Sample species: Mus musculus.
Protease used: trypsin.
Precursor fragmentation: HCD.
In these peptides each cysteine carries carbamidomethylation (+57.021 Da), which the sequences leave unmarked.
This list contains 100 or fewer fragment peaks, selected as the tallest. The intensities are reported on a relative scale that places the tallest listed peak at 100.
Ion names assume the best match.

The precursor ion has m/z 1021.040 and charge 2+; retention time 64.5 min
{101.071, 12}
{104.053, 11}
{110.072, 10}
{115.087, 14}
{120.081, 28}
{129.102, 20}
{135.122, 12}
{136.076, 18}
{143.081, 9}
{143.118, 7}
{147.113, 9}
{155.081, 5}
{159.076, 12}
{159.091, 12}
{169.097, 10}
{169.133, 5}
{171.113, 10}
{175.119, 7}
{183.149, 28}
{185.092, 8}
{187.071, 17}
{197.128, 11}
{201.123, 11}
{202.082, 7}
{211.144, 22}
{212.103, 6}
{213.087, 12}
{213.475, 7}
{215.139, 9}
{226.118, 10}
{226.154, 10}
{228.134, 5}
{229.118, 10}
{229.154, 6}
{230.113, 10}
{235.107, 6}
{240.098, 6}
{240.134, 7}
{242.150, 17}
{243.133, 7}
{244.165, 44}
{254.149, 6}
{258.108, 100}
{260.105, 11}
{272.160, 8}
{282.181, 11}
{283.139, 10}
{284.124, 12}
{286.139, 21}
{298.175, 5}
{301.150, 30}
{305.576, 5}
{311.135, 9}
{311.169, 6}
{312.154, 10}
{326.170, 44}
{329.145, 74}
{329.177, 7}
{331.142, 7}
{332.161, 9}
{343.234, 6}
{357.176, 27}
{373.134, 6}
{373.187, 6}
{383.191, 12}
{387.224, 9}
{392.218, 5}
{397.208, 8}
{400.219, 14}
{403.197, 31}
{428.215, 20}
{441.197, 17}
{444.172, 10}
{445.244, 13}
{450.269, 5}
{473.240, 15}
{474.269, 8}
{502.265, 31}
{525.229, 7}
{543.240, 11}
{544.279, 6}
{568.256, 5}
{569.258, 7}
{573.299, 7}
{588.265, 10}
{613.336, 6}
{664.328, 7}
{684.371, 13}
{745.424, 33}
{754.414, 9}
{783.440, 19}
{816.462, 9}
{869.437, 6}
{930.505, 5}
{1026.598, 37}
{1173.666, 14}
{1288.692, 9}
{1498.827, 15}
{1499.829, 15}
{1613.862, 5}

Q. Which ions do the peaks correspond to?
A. 120.081 imm(F); 129.102 y1-H2O; 136.076 imm(Y); 147.113 y1; 159.076 a2; 187.071 b2; 226.154 y2-H2O; 230.113 a3; 240.098 b3-H2O; 240.134 internal-APA; 242.150 internal-AAV; 244.165 y2; 258.108 b3; 282.181 internal-PLA; 286.139 internal-AVD; 301.150 a4; 311.135 b4-H2O; 312.154 internal-VDP; 326.170 internal-DPI; 329.145 b4; 332.161 internal-PAY; 343.234 y3; 357.176 internal-DAAV; 383.191 internal-AVDP; 400.219 a5; 403.197 internal-APAY; 428.215 b5; 441.197 internal-DPID; 450.269 internal-PLAPA; 473.240 internal-PIDF; 502.265 internal-PAYAV; 525.229 b6-H2O; 543.240 b6; 613.336 internal-PLAPAY; 745.424 y7; 816.462 y8; 1026.598 y10; 1173.666 y11; 1288.692 y12; 1498.827 y14; 1499.829 y14 M+1; 1613.862 y15

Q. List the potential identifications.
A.
#1 ADAAVDPIDFPLAPAYAVPK, 99%

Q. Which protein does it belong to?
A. Acetyl-CoA acetyltransferase, mitochondrial (Acat1, Q8QZT1), residues 313 to 332.

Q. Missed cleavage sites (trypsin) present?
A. Missed sites: 0.